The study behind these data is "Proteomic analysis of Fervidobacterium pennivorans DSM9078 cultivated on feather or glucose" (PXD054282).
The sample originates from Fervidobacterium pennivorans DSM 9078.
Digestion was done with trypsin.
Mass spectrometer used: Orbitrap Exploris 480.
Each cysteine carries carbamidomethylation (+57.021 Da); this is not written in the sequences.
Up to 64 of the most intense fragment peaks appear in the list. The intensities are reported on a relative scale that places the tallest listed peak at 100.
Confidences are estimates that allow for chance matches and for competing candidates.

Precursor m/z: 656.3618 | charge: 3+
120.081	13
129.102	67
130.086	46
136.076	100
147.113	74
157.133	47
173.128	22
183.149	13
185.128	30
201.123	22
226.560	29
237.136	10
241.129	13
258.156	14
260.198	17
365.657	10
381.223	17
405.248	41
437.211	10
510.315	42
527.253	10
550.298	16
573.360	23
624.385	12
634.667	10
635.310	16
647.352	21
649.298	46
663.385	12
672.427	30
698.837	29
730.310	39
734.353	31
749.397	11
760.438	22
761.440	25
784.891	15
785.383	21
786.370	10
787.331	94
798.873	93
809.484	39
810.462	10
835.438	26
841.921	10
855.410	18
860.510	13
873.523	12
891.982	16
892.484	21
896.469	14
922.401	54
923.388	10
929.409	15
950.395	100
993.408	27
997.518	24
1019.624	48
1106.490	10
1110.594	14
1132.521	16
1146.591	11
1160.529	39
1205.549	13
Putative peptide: ALLTATHLLDEAKEKADK
Estimated probability: 90%
Formula: C86H147N23O29
Calculated mass: 1966.0735 Da
Error: -5.0 ppm
Cleavages seen: 5 of 17
Source protein: Dihydrolipoyl dehydrogenase (Ferpe_0825, H9UBP8)
Position in protein: 50-67
Order not shown by the fragments: A1-L2, T4-A5, T6-L8, L9-D17
Matched peaks: y1-H2O = 129.102 | y1-NH3 = 130.086 | y1 = 147.113 | a2 = 157.133 | b2 = 185.128 | y13^2 = 749.397 | y15^2 = 835.438 | y16^2 = 891.982 | y16^2 isotope = 892.484 | y10 = 1146.591
Apparently also in the isolation window: TRPGDM(+15.99)GFDIVHLNLHK (3+), giving b2 = 258.156 | b5 = 527.253 | y5 = 624.385 | y6 = 761.440 | y7 = 860.510 | b9 = 993.408 | b10 = 1106.490